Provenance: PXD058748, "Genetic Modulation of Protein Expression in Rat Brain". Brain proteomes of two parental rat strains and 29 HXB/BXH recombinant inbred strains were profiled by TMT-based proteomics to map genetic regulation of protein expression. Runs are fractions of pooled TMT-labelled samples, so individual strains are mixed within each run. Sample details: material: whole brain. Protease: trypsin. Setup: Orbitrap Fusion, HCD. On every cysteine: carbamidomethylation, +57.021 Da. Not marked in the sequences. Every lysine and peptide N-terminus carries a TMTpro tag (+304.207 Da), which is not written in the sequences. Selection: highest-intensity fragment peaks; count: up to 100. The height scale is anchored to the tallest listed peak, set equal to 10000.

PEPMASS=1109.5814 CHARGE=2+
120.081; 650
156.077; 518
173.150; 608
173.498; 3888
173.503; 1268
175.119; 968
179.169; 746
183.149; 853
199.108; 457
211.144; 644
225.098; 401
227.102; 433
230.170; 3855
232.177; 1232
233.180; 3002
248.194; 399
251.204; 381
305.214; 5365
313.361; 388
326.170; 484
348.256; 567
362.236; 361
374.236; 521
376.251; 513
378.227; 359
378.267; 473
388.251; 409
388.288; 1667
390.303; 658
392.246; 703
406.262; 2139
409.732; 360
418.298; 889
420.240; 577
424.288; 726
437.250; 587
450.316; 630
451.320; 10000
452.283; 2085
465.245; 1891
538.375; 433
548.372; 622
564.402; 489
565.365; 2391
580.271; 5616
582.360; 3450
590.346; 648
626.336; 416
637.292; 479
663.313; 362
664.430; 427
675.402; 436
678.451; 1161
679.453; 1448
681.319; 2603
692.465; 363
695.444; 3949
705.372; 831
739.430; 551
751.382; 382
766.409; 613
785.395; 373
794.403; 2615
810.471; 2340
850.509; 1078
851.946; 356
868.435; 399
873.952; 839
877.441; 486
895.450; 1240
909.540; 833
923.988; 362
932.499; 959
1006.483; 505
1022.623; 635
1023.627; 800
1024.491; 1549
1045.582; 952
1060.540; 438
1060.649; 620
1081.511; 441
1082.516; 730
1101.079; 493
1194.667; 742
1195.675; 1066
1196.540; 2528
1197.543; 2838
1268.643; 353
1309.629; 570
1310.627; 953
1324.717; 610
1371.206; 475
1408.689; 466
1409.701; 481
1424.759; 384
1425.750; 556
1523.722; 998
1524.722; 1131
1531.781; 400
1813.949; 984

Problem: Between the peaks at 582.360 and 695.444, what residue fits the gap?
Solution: For a gap of 113.084, the match is leucine or isoleucine (L/I), with residue mass 113.084.

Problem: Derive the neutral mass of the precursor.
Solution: Result 2217.148 Da; calc: (m/z − 1.00728) × 2.

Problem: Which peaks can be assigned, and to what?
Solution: y1 +K at 451.320, y2 +M at 582.360, y3 +L at 695.444, y4 +D at 810.471, y5 +V at 909.540, y6 +L at 1022.623, y8 +GD at 1194.667, y10 +TE at 1424.759, b1 +C at 465.245, b2 +D at 580.271, b3 +T at 681.319, b4 +L at 794.403, b5 +T at 895.450, b6 +E at 1024.491, b7 +G at 1081.511, b8 +D at 1196.540, b9 +L at 1309.629, b10 +V at 1408.689, b11 +D at 1523.722, b3-H2O at 663.313, b5-H2O at 877.441, b6-H2O at 1006.483, a1 at 437.250, a4 at 766.409, whole tag at 305.214, y6 isotope at 1023.627, y8 isotope at 1195.675, b8 isotope at 1197.543, b10 isotope at 1409.701, y10 isotope at 1425.750, b11 isotope at 1524.722

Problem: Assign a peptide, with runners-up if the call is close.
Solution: CDTLTEGDLVDLMK (0.99)